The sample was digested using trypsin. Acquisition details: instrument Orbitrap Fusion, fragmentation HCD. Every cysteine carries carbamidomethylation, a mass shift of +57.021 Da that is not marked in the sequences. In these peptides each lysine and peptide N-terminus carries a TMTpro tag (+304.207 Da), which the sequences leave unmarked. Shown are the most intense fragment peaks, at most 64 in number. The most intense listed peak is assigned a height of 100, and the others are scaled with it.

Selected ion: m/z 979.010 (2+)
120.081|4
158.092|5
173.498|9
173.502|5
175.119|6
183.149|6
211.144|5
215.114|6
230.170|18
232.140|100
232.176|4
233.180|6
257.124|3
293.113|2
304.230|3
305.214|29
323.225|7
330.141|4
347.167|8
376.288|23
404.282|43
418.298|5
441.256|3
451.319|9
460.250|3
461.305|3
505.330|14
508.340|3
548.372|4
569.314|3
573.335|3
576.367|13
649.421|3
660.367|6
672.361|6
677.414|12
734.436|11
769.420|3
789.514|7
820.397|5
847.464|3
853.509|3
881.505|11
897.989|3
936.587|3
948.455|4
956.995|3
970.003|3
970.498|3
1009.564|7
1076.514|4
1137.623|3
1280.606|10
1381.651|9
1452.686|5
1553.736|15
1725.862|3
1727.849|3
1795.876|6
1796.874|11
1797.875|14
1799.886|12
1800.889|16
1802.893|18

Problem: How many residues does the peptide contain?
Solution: Residues: 15.

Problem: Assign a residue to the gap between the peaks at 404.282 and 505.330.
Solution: The spacing comes out at 101.048. That corresponds to threonine (T), residue mass 101.048.

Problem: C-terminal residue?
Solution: R = arginine.

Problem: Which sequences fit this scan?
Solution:
#1 VTATGFQQCSLIDGR, 0.99

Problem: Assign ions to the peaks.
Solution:
- immonium F, 120.081
- y1-NH3, 158.092
- y1, 175.119
- y2-NH3, 215.114
- y2, 232.140
- internal-QQ, 257.124
- intact tag, 305.214
- y3-NH3, 330.141
- y3, 347.167
- a1, 376.288
- b1, 404.282
- y4, 460.250
- b2, 505.330
- a3, 548.372
- y5, 573.335
- b3, 576.367
- a4, 649.421
- y6, 660.367
- b4, 677.414
- b5, 734.436
- y7, 820.397
- a6, 853.509
- b6, 881.505
- y8, 948.455
- precursor-H2O 2+, 970.003
- precursor-NH3 2+, 970.498
- b7, 1009.564
- y9, 1076.514
- b8, 1137.623
- y11, 1280.606
- y12, 1381.651
- y13, 1452.686
- y14, 1553.736

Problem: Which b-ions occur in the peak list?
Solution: b1, b2, b3, b4, b5, b6, b7 and b8.